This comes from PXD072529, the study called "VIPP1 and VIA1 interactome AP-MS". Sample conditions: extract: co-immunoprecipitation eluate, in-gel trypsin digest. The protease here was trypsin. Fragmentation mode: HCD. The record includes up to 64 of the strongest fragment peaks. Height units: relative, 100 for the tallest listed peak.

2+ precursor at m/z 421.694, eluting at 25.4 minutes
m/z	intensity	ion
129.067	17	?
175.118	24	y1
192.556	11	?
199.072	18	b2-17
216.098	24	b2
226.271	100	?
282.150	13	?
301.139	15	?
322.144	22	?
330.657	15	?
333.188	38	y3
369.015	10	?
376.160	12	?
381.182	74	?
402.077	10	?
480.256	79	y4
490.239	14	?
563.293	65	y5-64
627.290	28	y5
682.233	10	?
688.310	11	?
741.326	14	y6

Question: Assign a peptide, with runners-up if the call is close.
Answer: TNM(ox)FSAR
Estimated confidence: high
Runners-up: -

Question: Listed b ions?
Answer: b2.